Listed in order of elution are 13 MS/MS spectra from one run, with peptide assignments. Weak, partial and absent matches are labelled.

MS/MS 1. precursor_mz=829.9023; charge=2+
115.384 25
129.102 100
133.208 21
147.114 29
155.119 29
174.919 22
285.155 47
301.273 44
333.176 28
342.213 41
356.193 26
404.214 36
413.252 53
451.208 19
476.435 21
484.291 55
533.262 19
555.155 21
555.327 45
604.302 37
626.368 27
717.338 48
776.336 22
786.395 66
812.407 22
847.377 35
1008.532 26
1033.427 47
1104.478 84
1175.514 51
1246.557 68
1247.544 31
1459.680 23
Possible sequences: unidentified
Neutral mass: 1657.790 Da

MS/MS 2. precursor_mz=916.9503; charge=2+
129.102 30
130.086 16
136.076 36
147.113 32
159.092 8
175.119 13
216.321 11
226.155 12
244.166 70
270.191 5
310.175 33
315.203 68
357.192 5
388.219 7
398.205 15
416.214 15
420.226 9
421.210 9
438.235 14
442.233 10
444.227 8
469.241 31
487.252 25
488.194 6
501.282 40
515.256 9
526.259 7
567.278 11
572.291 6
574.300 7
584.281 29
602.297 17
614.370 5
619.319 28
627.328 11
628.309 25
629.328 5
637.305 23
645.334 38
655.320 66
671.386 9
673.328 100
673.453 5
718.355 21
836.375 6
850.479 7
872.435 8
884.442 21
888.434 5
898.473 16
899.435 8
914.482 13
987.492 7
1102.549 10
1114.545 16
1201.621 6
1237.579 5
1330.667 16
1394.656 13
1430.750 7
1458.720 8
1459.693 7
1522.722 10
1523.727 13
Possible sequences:
  IREM[+15.9949]ATPVTSYEQYK picked at isotope +1 (confident)
Share of listed intensity explained: 29%
Backbone bonds with an ion: 8 of 14
Neutral mass: 1831.886 Da (M+1 peak)
Peak annotations: 129.10 -> y1-H2O | 130.09 -> y1-NH3 | 136.08 -> Imm-Y | 147.11 -> y1 | 270.19 -> b2 | 310.18 -> y2 | 420.23 -> y3-H2O | 421.21 -> y3-NH3 | 438.24 -> y3 | 567.28 -> y4 | 718.36 -> b6 | 850.48 -> b8-CH4SO | 914.48 -> b8 | 1102.55 -> b10 | 1114.55 -> y9 | 1201.62 -> b11-CH4SO | 1330.67 -> b12-CH4SO | 1394.66 -> b12 | 1458.72 -> b13-CH4SO | 1522.72 -> b13 | 1523.73 -> b13 M+1

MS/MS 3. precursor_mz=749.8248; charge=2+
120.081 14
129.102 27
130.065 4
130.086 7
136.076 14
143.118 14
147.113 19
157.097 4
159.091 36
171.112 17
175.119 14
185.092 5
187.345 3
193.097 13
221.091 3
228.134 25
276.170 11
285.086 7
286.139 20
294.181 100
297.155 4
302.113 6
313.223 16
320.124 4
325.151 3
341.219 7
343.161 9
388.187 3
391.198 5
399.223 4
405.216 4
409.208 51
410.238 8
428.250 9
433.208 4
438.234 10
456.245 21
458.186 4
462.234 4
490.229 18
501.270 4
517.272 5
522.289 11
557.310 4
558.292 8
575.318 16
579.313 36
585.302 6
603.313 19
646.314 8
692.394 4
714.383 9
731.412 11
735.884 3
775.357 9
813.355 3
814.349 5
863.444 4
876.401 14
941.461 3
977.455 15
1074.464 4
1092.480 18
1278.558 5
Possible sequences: unassigned
Neutral mass: 1497.635 Da

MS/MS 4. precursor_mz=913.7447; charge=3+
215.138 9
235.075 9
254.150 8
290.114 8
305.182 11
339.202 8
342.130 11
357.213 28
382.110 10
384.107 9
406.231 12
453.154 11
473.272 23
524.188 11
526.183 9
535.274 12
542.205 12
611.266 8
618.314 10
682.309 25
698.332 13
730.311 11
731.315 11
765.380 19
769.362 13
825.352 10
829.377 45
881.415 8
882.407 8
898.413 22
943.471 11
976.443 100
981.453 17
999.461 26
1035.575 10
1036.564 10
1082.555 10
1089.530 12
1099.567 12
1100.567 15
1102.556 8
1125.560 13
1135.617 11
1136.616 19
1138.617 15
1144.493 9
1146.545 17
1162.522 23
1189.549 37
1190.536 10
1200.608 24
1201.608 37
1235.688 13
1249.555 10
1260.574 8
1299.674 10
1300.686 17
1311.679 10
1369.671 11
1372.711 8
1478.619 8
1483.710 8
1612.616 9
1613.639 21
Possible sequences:
  KVEPEDAETYSNDNGIFFM[+15.9949]ETSAK picked at isotope +1 (confident)
Share of listed intensity explained: 50%
Backbone bonds with an ion: 16 of 23
Neutral mass: 2738.212 Da (M+1 peak)
Peak annotations: 305.18 -> y3 | 339.20 -> b3-H2O | 342.13 -> internal PED | 357.21 -> b3 | 406.23 -> y4 | 535.27 -> y5 | 542.21 -> internal PEDAE | 682.31 -> y6 | 698.33 -> b6 | 731.32 -> b13-NH3^2 | 765.38 -> y7-CH4SO | 769.36 -> b7 | 825.35 -> b15^2 | 829.38 -> y7 | 898.41 -> b8 | 976.44 -> y8 | 981.45 -> b9-H2O | 999.46 -> b9 | 1082.56 -> y10-CH4SO | 1089.53 -> y9 | 1144.49 -> b10-H2O | 1146.55 -> y10 | 1162.52 -> b10 | 1249.56 -> b11 | 1260.57 -> y11 | 1478.62 -> b13

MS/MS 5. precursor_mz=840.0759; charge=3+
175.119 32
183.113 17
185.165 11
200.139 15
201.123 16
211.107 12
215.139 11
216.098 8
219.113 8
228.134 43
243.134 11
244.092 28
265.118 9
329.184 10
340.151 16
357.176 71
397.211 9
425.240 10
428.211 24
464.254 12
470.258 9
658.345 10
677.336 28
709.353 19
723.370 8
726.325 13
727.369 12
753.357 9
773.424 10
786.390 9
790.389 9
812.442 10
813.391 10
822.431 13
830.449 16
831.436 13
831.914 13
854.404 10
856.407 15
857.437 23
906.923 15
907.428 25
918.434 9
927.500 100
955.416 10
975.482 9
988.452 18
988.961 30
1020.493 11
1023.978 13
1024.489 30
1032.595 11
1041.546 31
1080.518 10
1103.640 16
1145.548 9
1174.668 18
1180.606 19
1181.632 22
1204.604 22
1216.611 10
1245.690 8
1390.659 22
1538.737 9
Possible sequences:
  INELAYTSSFGEYNPGGGKEQVR picked at isotope +2 (confident)
Share of listed intensity explained: 61%
Backbone bonds with an ion: 13 of 22
Neutral mass: 2517.206 Da (M+2 peak)
Peak annotations: 175.12 -> y1 | 200.14 -> a2 | 211.11 -> b2-NH3 | 215.14 -> internal EL-CO | 216.10 -> internal NE-CO | 228.13 -> b2 | 243.13 -> internal EL | 244.09 -> internal NE | 265.12 -> internal YT | 329.18 -> a3 | 340.15 -> b3-NH3 | 357.18 -> b3 | 428.21 -> internal NELA | 464.25 -> y9^2 | 470.26 -> b4 | 773.42 -> y7 | 812.44 -> y8-H2O | 830.45 -> y8 | 856.41 -> y16^2 | 906.92 -> y17^2 | 907.43 -> y17^2 M+1 | 927.50 -> y9 | 988.45 -> y18^2 | 988.96 -> y18^2 M+1 | 1023.98 -> y19^2 | 1024.49 -> y19^2 M+1 | 1041.55 -> y10 | 1080.52 -> y20^2 | 1204.60 -> y11 | 1390.66 -> y13

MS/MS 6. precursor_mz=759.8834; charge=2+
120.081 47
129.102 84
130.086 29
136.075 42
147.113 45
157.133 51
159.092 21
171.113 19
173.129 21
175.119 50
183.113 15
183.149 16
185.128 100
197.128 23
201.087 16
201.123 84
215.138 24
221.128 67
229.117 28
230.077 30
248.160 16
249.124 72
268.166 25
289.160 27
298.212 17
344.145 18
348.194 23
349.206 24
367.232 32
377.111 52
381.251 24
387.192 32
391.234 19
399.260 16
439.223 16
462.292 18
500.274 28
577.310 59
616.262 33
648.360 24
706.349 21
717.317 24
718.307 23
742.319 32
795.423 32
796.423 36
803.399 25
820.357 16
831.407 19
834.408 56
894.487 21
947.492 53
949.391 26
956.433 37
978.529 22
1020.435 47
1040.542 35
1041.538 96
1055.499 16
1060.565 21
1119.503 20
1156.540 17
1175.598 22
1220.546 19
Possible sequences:
  IALTVAEYM[+15.9949]AYEK picked at isotope +1 (confident)
Share of listed intensity explained: 28%
Backbone bonds with an ion: 8 of 12
Neutral mass: 1517.752 Da (M+1 peak)
Peak annotations: 129.10 -> y1-H2O | 130.09 -> y1-NH3 | 136.08 -> Imm-Y | 147.11 -> y1 | 157.13 -> a2 | 185.13 -> b2 | 298.21 -> b3 | 381.25 -> b4-H2O | 399.26 -> b4 | 439.22 -> y3 | 820.36 -> y6 | 949.39 -> y7 | 956.43 -> y8-CH4SO | 1020.44 -> y8 | 1055.50 -> y9-CH4SO | 1119.50 -> y9 | 1220.55 -> y10

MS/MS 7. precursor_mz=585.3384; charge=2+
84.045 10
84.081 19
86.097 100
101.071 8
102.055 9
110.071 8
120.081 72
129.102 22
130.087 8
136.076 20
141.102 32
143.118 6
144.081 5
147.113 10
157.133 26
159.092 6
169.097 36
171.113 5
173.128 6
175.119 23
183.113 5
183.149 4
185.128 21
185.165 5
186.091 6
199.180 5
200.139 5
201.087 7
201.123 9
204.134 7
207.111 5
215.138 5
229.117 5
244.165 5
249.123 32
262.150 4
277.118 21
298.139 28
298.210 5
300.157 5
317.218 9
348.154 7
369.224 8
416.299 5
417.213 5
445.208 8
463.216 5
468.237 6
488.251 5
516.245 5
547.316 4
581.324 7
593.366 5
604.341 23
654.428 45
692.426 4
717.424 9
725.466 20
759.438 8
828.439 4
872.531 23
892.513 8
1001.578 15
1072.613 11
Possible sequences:
  PAEFAPLGLVR (confident)
Share of listed intensity explained: 60%
Backbone bonds with an ion: 6 of 10
Neutral mass: 1168.662 Da
Peak annotations: 84.05 -> Imm-E-H2O | 86.10 -> Imm-L/I | 102.06 -> Imm-E | 120.08 -> Imm-F | 141.10 -> a2 | 143.12 -> internal LG-CO | 169.10 -> b2 | 171.11 -> internal LG | 175.12 -> y1 | 201.09 -> internal AE | 249.12 -> internal EF-CO | 277.12 -> internal EF | 298.14 -> b3 | 348.15 -> internal AEF | 417.21 -> a4 | 445.21 -> b4 | 488.25 -> a5 | 516.25 -> b5 | 654.43 -> y6 | 725.47 -> y7 | 872.53 -> y8 | 1001.58 -> y9 | 1072.61 -> y10

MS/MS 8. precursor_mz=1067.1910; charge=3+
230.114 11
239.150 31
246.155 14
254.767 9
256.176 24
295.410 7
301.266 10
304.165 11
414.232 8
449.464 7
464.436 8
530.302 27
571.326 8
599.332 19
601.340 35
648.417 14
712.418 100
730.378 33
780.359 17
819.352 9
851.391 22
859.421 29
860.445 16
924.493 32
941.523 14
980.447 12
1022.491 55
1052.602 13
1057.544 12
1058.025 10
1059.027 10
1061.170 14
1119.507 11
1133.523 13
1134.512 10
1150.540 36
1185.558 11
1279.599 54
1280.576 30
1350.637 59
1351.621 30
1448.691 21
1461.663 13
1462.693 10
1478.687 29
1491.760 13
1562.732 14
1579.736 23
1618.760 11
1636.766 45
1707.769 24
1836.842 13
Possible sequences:
  VRPM[+15.9949]VLPDKYFEAGTQAEQYEEAGLNAR picked at isotope +1 (fairly confident)
  VRP[+15.9949]MVLPDKYFEAGTQAEQYEEAGLNAR picked at isotope +1 (doubtful)
The site of the modification is ambiguous.
Share of listed intensity explained: 73%
Backbone bonds with an ion: 19 of 27
Neutral mass: 3198.551 Da (M+1 peak)
Peak annotations for the first candidate: 230.11 -> internal TQ | 239.15 -> b2-NH3 | 246.16 -> y2 | 256.18 -> b2 | 530.30 -> y5 | 599.33 -> b5 | 601.34 -> y6 | 648.42 -> b6-CH4SO | 712.42 -> b6 | 730.38 -> y7 | 780.36 -> internal PDKYFE | 859.42 -> y8 | 924.49 -> b8 | 1022.49 -> y9 | 1052.60 -> b9 | 1061.17 -> p-NH3^3 | 1133.52 -> y10-NH3 | 1150.54 -> y10 | 1279.60 -> y11 | 1350.64 -> y12 | 1461.66 -> y13-NH3 | 1478.69 -> y13 | 1491.76 -> b12 | 1562.73 -> y14-NH3 | 1579.74 -> y14 | 1618.76 -> y15-H2O | 1636.77 -> y15 | 1707.77 -> y16 | 1836.84 -> y17

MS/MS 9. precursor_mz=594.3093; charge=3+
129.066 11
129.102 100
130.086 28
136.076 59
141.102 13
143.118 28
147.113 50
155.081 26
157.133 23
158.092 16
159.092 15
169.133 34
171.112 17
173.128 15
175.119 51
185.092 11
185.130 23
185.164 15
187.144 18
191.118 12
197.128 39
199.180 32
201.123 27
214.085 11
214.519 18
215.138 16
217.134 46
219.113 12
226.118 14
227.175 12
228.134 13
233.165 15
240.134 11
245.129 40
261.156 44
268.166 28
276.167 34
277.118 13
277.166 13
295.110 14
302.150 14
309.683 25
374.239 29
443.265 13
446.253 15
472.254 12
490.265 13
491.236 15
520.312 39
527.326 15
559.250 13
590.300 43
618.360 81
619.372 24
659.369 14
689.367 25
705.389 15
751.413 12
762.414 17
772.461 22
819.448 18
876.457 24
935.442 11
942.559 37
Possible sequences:
  VPVFM[+15.9949]VTNGGGSPFLNK picked at isotope +1 (confident)
Share of listed intensity explained: 38%
Backbone bonds with an ion: 11 of 16
Neutral mass: 1779.906 Da (M+1 peak)
Peak annotations: 129.10 -> y1-H2O | 130.09 -> y1-NH3 | 147.11 -> y1 | 169.13 -> a2 | 197.13 -> b2 | 261.16 -> y2 | 309.68 -> y5^2 | 374.24 -> y3 | 443.27 -> b4 | 472.25 -> internal PFLN | 491.24 -> internal PVFM[+15.9949] | 590.30 -> b5 | 618.36 -> y5 | 689.37 -> b6 | 705.39 -> y6 | 762.41 -> y7 | 876.46 -> y9

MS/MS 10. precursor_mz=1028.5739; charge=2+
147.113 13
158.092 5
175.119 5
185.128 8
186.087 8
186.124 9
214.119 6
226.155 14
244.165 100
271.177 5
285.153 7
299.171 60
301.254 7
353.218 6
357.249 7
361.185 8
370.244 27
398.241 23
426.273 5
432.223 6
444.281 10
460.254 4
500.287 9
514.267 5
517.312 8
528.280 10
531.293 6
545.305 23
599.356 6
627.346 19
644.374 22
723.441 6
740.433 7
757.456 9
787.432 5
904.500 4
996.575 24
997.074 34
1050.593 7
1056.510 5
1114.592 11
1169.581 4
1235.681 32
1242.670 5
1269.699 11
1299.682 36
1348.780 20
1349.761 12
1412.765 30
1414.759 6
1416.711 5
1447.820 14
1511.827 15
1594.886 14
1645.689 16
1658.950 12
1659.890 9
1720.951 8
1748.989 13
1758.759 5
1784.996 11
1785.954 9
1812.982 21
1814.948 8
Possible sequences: unknown
Neutral mass: 2055.133 Da

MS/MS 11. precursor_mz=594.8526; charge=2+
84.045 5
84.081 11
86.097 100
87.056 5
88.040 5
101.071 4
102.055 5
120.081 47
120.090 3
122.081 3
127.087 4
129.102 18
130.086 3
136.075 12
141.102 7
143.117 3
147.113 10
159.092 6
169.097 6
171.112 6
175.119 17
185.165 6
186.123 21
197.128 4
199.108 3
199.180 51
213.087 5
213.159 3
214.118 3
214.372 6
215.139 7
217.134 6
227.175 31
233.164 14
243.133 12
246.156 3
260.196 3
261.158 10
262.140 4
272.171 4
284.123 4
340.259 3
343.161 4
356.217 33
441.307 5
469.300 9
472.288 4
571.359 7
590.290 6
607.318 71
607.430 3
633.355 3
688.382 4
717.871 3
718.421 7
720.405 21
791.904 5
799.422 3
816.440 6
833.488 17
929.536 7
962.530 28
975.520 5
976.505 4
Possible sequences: no confident match
Neutral mass: 1187.691 Da

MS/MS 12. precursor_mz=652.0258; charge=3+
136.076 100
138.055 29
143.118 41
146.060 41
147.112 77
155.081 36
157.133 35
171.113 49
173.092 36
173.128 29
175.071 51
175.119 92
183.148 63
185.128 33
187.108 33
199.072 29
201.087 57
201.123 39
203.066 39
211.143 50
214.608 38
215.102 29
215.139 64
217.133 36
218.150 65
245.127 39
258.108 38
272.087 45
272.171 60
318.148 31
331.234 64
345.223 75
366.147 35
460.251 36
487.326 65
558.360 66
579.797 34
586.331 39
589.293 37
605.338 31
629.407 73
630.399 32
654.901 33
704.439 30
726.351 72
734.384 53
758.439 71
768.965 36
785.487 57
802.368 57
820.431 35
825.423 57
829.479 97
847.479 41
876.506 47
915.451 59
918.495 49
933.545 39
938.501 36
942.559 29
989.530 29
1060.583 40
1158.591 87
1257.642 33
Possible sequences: no peptide assigned
Neutral mass: 1953.056 Da

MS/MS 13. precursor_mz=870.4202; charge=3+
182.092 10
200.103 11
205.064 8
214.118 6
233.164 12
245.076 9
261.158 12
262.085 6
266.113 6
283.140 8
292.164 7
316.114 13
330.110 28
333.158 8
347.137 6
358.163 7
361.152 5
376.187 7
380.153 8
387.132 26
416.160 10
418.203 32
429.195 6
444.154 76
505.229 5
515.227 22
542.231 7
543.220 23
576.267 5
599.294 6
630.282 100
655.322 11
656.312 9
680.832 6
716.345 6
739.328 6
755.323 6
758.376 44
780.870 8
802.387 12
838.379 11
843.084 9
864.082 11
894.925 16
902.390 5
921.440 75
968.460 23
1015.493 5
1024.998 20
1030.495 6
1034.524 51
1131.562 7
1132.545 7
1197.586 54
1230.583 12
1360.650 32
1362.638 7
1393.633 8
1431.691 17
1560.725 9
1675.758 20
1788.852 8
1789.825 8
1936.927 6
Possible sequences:
  QAM[+15.9949]GGVLFIDEAYYLYKPDNER picked at isotope +1 (confident)
Share of listed intensity explained: 89%
Backbone bonds with an ion: 15 of 21
Neutral mass: 2608.239 Da (M+1 peak)
Peak annotations: 182.09 -> b2-H2O | 200.10 -> b2 | 205.06 -> internal M[+15.9949]G | 214.12 -> internal GGV | 233.16 -> internal LF-CO | 245.08 -> internal DE | 261.16 -> internal LF | 262.09 -> internal M[+15.9949]GG | 283.14 -> b3-CH4SO | 292.16 -> internal YK | 316.11 -> internal DEA | 330.11 -> b3-NH3 | 347.14 -> b3 | 358.16 -> internal IDE | 361.15 -> internal M[+15.9949]GGV | 376.19 -> internal FID | 387.13 -> b4-NH3 | 418.20 -> y3 | 429.20 -> internal IDEA | 444.15 -> b5-NH3 | 505.23 -> internal FIDE | 542.23 -> b6-H2O | 543.22 -> b6-NH3 | 599.29 -> y9^2 | 630.28 -> y5 | 655.32 -> b7-H2O | 656.31 -> b7-NH3 | 680.83 -> y10^2 | 716.35 -> y11^2 | 758.38 -> y6 | 780.87 -> y12^2 | 802.39 -> b8-H2O | 838.38 -> y13^2 | 864.08 -> p-H2O^3 | 894.93 -> y14^2 | 921.44 -> y7 | 968.46 -> y15^2 | 1025.00 -> y16^2 | 1030.50 -> b10-H2O | 1034.52 -> y8 | 1131.56 -> y19^2 | 1197.59 -> y9 | 1230.58 -> b12-H2O | 1360.65 -> y10 | 1393.63 -> b13-H2O | 1431.69 -> y11 | 1560.73 -> y12 | 1675.76 -> y13 | 1788.85 -> y14

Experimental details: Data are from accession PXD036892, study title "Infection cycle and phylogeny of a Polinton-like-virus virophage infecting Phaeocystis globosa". Sample details: method: Q Exactive HF. Proteins were subjected to digestion with trypsin. Fragmented using HCD.